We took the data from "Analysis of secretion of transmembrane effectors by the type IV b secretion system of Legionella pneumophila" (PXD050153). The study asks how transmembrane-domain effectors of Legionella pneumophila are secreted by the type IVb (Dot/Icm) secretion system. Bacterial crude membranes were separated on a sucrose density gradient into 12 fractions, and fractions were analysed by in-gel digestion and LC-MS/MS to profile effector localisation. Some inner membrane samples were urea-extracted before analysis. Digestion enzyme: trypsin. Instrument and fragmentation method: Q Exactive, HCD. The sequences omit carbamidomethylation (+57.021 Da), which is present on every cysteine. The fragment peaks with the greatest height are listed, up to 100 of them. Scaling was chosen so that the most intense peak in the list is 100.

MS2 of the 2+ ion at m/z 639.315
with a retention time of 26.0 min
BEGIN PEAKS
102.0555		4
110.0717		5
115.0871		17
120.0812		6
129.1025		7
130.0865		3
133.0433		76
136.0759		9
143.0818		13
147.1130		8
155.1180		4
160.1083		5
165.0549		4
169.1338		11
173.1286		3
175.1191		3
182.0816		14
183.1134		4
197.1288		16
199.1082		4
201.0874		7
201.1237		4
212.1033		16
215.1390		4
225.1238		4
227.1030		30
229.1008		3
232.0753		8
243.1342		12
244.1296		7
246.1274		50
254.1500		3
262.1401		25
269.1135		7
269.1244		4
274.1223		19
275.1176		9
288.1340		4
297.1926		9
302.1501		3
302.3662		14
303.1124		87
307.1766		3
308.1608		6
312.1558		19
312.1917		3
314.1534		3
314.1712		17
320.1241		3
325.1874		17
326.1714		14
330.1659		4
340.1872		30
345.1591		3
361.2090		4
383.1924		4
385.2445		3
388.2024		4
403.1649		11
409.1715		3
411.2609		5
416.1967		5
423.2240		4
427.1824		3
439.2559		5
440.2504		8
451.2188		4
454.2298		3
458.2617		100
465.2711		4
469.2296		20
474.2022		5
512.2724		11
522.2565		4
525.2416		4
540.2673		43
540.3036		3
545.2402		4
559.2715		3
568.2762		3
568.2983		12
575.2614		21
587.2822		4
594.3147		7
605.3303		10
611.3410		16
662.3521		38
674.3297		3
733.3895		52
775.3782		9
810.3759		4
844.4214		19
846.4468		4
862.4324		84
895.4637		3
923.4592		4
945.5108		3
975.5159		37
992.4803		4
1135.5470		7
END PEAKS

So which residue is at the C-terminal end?
Lysine, i.e. K.

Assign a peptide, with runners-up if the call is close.
1. AACIEAGFPVDK (prob. 99%)

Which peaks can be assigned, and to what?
[(147.11, "y1"), (262.14, "y2"), (361.21, "y3"), (458.26, "y4"), (605.33, "y5"), (662.35, "y6"), (733.39, "y7"), (862.43, "y8"), (975.52, "y9"), (1135.55, "y10"), (568.28, "y10++"), (143.08, "b2"), (303.11, "b3"), (416.20, "b4"), (545.24, "b5"), (129.10, "y1-H2O"), (130.09, "y1-NH3"), (244.13, "y2-H2O"), (440.25, "y4-H2O"), (844.42, "y8-H2O"), (559.27, "y10-H2O++"), (115.09, "a2"), (275.12, "a3"), (388.20, "a4"), (169.13, "int PV-CO"), (197.13, "int PV"), (201.09, "int EA"), (215.14, "int IE-CO"), (225.12, "int IE-H2O"), (232.08, "int AC"), (243.13, "int IE"), (246.13, "int CI-CO"), (274.12, "int CI"), (302.15, "int GFP"), (312.16, "int PVD"), (314.17, "int IEA"), (345.16, "int ACI"), (403.16, "int CIE"), (474.20, "int ACIE"), (102.06, "immonium E"), (120.08, "immonium F"), (133.04, "immonium C(cam)")]

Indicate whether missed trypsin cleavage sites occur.
No missed cleavages.

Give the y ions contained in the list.
y1, y2, y3, y4, y5, y6, y7, y8, y9 and y10.

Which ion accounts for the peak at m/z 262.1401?
m/z 262.1401 corresponds to y2, i.e. the last 2 residues (DK), charge 1+.